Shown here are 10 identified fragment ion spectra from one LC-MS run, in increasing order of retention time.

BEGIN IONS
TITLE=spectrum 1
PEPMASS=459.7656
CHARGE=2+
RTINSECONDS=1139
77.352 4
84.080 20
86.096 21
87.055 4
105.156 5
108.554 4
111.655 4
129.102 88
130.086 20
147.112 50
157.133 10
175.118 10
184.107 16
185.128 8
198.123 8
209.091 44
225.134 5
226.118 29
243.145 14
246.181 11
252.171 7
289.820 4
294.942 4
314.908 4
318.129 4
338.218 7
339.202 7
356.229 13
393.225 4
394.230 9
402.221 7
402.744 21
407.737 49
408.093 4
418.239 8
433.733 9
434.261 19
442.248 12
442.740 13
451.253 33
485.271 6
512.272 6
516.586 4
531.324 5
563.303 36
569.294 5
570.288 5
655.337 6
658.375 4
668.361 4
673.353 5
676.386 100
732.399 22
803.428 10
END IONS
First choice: NKLESTVK (secure, 99%)
Elemental formula: C39H71N11O14 | Monoisotopic mass: 917.5182 Da | Mass error: -1.7 ppm | Explained intensity: 64% | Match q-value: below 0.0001
Ions assigned: immonium K-NH3 (84.08), immonium L/I (86.10), a1 (87.06), y1-H2O (129.10), y1-NH3 (130.09), y1 (147.11), b2-H2O (225.13), b2-NH3 (226.12), b2 (243.15), y2 (246.18), int. EST (318.13), b3-H2O (338.22), b3-NH3 (339.20), b3 (356.23), y7-NH3++ (394.23), y7++ (402.74), y4 (434.26), p-NH3++ (451.25), b4 (485.27), y5 (563.30), b6-H2O (655.34), y6-H2O (658.38), b6 (673.35), y6 (676.39)

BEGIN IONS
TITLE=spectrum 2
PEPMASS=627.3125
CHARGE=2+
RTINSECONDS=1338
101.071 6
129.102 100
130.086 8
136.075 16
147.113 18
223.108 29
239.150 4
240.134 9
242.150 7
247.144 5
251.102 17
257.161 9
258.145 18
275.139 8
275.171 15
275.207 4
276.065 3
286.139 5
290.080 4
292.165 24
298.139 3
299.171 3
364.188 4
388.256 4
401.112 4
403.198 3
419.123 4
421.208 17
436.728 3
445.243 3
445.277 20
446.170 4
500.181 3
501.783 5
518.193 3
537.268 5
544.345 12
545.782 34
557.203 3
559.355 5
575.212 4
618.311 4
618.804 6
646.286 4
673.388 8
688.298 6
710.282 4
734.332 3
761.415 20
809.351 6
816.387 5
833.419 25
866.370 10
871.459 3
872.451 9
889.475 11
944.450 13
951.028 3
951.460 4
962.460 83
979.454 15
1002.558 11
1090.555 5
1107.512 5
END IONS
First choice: YKEC[+57.0215]EVGIQK (secure, 99%)
Elemental formula: C54H88N14O18S | Monoisotopic mass: 1252.6122 Da | Mass error: -1.4 ppm | Explained intensity: 76% | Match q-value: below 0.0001
Ions assigned: immonium Q (101.07), y1-H2O (129.10), y1-NH3 (130.09), immonium Y (136.08), y1 (147.11), int. IQ (242.15), y2-H2O (257.16), y2-NH3 (258.15), b2-NH3 (275.14), y2 (275.17), int. EVG (286.14), int. EC[+57.0215] (290.08), b2 (292.17), int. GIQ (299.17), y3 (388.26), int. EC[+57.0215]E-H2O (401.11), b3-H2O (403.20), int. EC[+57.0215]E (419.12), b3 (421.21), y4 (445.28), int. C[+57.0215]EVG (446.17), int. EC[+57.0215]EV (518.19), y9-NH3++ (537.27), y5 (544.35), y9++ (545.78), p-H2O++ (618.31), p-NH3++ (618.80), y6 (673.39), b5 (710.28), b6 (809.35), y7-NH3 (816.39), y7 (833.42), b7 (866.37), y8-H2O (944.45), a8 (951.46), y8 (962.46), b8 (979.45), y9 (1090.56), b9 (1107.51)
Probably mixed in: SYLQSDANVKK [z=2] - b2 (251.10), y2 (275.21), b3 (364.19), y5 (559.36), y7 (761.42), y8 (889.48), y9 (1002.56)

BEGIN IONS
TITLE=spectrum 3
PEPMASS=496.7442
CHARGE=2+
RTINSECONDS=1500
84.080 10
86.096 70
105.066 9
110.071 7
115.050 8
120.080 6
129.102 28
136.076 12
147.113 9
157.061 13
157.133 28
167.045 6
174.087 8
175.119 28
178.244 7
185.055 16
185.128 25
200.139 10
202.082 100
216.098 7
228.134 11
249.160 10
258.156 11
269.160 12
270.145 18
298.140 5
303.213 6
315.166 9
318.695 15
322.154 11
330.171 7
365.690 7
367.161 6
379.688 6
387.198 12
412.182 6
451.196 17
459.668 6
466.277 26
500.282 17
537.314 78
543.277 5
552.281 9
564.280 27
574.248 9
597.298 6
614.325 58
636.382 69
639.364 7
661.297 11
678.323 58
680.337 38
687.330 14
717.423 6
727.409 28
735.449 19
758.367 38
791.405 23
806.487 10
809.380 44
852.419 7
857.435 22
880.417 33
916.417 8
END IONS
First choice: SNINLEM[+15.9949]R (secure, 99%)
Elemental formula: C39H69N13O15S | Monoisotopic mass: 991.4757 Da | Mass error: -1.8 ppm | Explained intensity: 41% | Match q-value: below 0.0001
Ions assigned: immonium L/I (86.10), a2 (174.09), y1 (175.12), b2-NH3 (185.06), b2 (202.08), y2-CH4SO (258.16), b3-NH3 (298.14), b3 (315.17), y2 (322.15), y6-H2O++ (387.20), b4-NH3 (412.18), y3 (451.20), y4-CH4SO (500.28), y4 (564.28), y5-CH4SO (614.33), y5-NH3 (661.30), y5 (678.32), y6-CH4SO (727.41), y6 (791.41)

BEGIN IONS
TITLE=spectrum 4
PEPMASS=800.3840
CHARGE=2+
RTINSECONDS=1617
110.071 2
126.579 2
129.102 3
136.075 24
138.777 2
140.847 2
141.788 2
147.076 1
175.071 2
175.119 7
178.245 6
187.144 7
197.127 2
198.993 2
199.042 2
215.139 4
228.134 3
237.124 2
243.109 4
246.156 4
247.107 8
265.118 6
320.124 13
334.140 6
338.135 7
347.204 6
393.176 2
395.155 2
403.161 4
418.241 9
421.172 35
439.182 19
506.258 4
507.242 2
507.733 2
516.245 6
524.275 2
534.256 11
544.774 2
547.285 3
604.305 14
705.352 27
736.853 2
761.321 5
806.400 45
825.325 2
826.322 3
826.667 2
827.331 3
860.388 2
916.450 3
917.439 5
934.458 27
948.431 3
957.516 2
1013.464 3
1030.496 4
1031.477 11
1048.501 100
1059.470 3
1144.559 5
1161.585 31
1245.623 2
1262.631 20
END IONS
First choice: SSYTINQTTGEATAR (secure, 99%)
Elemental formula: C65H106N20O27 | Monoisotopic mass: 1598.7536 Da | Mass error: -0.1 ppm | Explained intensity: 86% | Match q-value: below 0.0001
Ions assigned: immonium Y (136.08), a2 (147.08), b2 (175.07), y1 (175.12), int. TI-CO (187.14), int. TI-H2O (197.13), int. TI (215.14), int. IN (228.13), int. YT-CO (237.12), int. NQ (243.11), y2 (246.16), int. YT-H2O (247.11), int. YT (265.12), b3-H2O (320.12), b3 (338.14), y3 (347.20), y4 (418.24), b4-H2O (421.17), b4 (439.18), y10-NH3++ (516.25), b5-H2O (534.26), y5 (547.29), y6 (604.31), y7 (705.35), y8 (806.40), y9-H2O (916.45), y9-NH3 (917.44), y9 (934.46), y10-H2O (1030.50), y10-NH3 (1031.48), y10 (1048.50), y11-NH3 (1144.56), y11 (1161.59), y12 (1262.63)

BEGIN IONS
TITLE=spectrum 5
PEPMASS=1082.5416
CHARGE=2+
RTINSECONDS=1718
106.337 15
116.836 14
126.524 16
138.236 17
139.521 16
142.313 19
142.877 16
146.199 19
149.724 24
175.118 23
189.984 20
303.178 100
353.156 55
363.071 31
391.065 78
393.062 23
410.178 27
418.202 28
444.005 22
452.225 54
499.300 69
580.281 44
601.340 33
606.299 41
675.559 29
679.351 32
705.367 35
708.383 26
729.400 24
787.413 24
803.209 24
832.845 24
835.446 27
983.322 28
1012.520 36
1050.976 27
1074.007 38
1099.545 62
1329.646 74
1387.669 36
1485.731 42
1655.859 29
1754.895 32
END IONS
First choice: AGSHVQVVGTASPEGGAELNQR (probable, 90%)
Elemental formula: C89H146N30O33 | Monoisotopic mass: 2163.0669 Da | Mass error: +0.8 ppm | Explained intensity: 35% | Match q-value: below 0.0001
Ions assigned: y1 (175.12), y2 (303.18), b4 (353.16), b5 (452.23), b6 (580.28), b7 (679.35), y7 (787.41), b9 (835.45), p-NH3++ (1074.01), y13 (1329.65), y15 (1485.73)

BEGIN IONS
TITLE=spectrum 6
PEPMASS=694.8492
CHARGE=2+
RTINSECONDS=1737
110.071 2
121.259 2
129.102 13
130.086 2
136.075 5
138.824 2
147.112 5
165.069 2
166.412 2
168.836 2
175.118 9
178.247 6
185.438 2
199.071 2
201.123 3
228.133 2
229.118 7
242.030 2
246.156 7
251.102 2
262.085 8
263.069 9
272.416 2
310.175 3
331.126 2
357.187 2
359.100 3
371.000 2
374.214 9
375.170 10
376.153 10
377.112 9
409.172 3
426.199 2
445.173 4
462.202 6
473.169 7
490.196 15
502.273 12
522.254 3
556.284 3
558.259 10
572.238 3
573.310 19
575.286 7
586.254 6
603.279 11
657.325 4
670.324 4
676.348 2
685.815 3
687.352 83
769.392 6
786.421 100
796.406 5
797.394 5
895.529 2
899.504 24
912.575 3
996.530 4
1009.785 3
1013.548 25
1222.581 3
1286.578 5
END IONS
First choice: LDM[+15.9949]NLVNAQQAR (secure, 99%)
Elemental formula: C56H97N19O20S | Monoisotopic mass: 1387.6878 Da | Mass error: -2.8 ppm | Explained intensity: 77% | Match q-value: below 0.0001
Ions assigned: y1 (175.12), a2 (201.12), int. NL (228.13), b2 (229.12), y2 (246.16), int. M[+15.9949]N (262.09), int. DM[+15.9949] (263.07), y3-NH3 (357.19), y3 (374.21), int. M[+15.9949]NL (375.17), b3 (376.15), int. DM[+15.9949]N (377.11), b4-CH4SO (426.20), a4 (462.20), b4-NH3 (473.17), b4 (490.20), y4 (502.27), y5-NH3 (556.28), y5 (573.31), a5 (575.29), b5-NH3 (586.25), b5 (603.28), y6-NH3 (670.32), y6 (687.35), y7-NH3 (769.39), y7 (786.42), y8 (899.50), y9 (1013.55)

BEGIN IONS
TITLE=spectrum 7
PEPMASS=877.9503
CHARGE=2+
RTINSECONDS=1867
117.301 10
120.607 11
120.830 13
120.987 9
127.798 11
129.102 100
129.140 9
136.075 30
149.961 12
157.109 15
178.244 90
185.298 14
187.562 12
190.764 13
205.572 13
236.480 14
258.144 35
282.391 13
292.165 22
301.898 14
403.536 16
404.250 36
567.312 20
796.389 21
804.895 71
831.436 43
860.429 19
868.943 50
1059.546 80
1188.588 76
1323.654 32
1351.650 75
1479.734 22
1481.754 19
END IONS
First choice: RPTFTVEIDEYKEK (probable, 90%)
Elemental formula: C79H123N19O26 | Monoisotopic mass: 1753.8887 Da | Mass error: -1.5 ppm | Explained intensity: 69% | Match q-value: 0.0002
Ions assigned: y1-H2O (129.10), immonium Y (136.08), y2-H2O (258.14), int. YK (292.17), y3 (404.25), y4 (567.31), b13-NH3++ (796.39), b13++ (804.90), b7 (831.44), p-H2O++ (868.94), b9 (1059.55), b10 (1188.59), a11 (1323.65), b11 (1351.65), b12 (1479.73)

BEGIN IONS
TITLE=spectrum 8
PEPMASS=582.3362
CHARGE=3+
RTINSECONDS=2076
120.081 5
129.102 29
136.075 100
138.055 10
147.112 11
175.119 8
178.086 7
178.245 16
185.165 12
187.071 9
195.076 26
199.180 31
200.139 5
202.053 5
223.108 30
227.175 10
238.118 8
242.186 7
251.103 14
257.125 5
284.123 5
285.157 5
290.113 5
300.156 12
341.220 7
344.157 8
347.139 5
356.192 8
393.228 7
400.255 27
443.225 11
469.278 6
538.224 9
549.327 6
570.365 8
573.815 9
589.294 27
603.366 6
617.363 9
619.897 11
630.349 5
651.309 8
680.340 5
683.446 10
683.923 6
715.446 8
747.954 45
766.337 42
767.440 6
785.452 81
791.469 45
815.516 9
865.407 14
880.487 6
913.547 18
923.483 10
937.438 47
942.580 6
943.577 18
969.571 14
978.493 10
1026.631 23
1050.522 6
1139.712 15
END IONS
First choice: YSGAQVLLKPAAAGTGLK (secure, 99%)
Elemental formula: C79H133N21O23 | Monoisotopic mass: 1743.9883 Da | Mass error: -0.9 ppm | Explained intensity: 57% | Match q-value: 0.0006
Ions assigned: y1-H2O (129.10), immonium Y (136.08), y1 (147.11), int. LL-CO (199.18), a2 (223.11), int. LL (227.18), y2-H2O (242.19), b2 (251.10), int. GAQ (257.13), b3-H2O (290.11), int. QVL (341.22), int. SGAQ (344.16), int. GAQV (356.19), y9++ (393.23), y4-H2O (400.26), y12++ (570.37), y7 (617.36), y13++ (619.90), y14++ (683.92), y16++ (747.95), y9-H2O (767.44), y9 (785.45), y17++ (791.47), y10 (913.55), y11 (1026.63), y12 (1139.71)

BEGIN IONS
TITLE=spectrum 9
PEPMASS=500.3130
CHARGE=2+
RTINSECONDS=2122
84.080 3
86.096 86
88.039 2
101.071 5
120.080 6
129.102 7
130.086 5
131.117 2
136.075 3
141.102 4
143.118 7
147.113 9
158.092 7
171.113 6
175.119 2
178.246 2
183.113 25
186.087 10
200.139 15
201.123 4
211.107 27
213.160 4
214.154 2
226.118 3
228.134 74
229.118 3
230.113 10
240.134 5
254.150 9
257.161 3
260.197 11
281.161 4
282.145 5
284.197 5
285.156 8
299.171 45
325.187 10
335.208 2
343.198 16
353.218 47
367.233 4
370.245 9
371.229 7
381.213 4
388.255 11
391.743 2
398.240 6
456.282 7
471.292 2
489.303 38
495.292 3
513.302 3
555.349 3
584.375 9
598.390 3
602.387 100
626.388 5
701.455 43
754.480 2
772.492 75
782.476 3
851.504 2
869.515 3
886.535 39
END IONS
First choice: LNAVLTQLK (secure, 99%)
Elemental formula: C45H82N12O13 | Monoisotopic mass: 998.6124 Da | Mass error: -1.0 ppm | Explained intensity: 83% | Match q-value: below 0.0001
Ions assigned: immonium K-NH3 (84.08), immonium L/I (86.10), immonium Q (101.07), y1-H2O (129.10), y1-NH3 (130.09), int. AV-CO (143.12), y1 (147.11), int. NA-CO (158.09), int. AV (171.11), int. NA (186.09), a2 (200.14), b2-NH3 (211.11), int. VL (213.16), b2 (228.13), int. TQ (230.11), y2 (260.20), b3-H2O (281.16), b3-NH3 (282.15), int. AVL (284.20), int. NAV (285.16), b3 (299.17), int. LTQ-H2O (325.19), int. LTQ (343.20), y3-H2O (370.25), y3-NH3 (371.23), b4-NH3 (381.21), y3 (388.26), b4 (398.24), int. LTQL (456.28), y4-H2O (471.29), y4 (489.30), y5-H2O (584.38), y5 (602.39), y6 (701.46), y7-H2O (754.48), y7 (772.49), y8-NH3 (869.52), y8 (886.54)

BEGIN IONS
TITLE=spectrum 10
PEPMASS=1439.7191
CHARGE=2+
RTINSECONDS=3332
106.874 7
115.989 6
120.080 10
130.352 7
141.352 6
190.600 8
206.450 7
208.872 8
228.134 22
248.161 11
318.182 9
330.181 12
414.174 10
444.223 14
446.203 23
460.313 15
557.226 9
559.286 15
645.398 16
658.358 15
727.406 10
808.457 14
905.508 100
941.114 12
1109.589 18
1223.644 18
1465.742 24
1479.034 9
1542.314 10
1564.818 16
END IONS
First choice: LNLSFVADYQYVNQNGFPYGQIVTK (probable, 90%)
Elemental formula: C134H196N32O39 | Monoisotopic mass: 2877.4337 Da | Mass error: -3.5 ppm | Explained intensity: 75% | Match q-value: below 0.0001
Ions assigned: immonium F (120.08), b2 (228.13), y2 (248.16), int. FVA (318.18), int. NQNG (414.17), int. PYGQ (446.20), y4 (460.31), int. PYGQI (559.29), y6 (645.40), int. PYGQIV (658.36), b7-H2O (727.41), y7 (808.46), y8 (905.51), y10 (1109.59), y11 (1223.64), y13 (1465.74), y14 (1564.82)

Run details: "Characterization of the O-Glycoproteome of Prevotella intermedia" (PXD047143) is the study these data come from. Organism: Prevotella intermedia ATCC 25611 = DSM 20706. Recorded for this sample: strain: ATCC 25611. The protease here was trypsin. For these measurements the instrument was Orbitrap Fusion Lumos.